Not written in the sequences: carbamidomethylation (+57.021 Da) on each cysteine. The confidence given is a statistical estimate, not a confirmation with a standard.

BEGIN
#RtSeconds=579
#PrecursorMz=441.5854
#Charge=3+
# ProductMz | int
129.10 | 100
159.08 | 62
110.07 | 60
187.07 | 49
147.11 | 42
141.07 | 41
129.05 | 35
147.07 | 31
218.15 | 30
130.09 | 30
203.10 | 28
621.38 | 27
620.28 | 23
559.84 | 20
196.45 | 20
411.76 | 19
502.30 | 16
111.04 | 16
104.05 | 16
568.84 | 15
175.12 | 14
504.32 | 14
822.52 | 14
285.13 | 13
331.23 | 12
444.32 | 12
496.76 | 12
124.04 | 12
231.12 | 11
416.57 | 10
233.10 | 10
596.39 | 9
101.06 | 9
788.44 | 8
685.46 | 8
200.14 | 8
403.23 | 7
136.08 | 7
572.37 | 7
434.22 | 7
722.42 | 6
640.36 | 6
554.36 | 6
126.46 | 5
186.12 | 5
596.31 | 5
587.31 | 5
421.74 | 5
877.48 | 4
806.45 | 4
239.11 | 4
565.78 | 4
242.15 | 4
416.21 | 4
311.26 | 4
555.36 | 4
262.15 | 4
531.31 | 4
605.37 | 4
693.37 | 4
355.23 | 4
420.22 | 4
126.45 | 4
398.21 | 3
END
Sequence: GEEGKHIQIIAK
Est. probability: 99%
Elemental formula: C58H99N17O18
Calculated monoisotopic mass: 1321.7354 Da
Share of listed intensity explained: 56%
Bond coverage: 9 of 11
Species: Sordaria macrospora
Observed mass: 1321.734 Da
Specificity: one end was not made by the enzyme
Annotated peaks:
y1 +K	147.11
y2 +A	218.15
y3 +I	331.23
y4 +I	444.32
y5 +Q	572.37
y6 +I	685.46
y7 +H	822.52
y7^2+	411.76
y9^2+ +GK	504.32
y10^2+ +E	568.84
b2 +GE	187.07
b9^2+	496.76
y1-H2O	129.10
y1-NH3	130.09
y2-H2O	200.14
y10-H2O^2+	559.84
b6-H2O	620.28
a2	159.08
int(GK)	186.12
int(IQ)	242.15
int(IQI)	355.23
imm. H	110.07

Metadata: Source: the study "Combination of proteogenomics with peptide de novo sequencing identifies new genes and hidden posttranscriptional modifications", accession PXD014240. Source species: Sordaria macrospora. Recorded for this sample: strain: R19027 (wild type); genotype: wild type; genome: PRJNA391581; material: mycelium; time: 7 days; medium: BMM liquid medium; method: trypsin digestion, pH 8. The digesting enzyme was trypsin.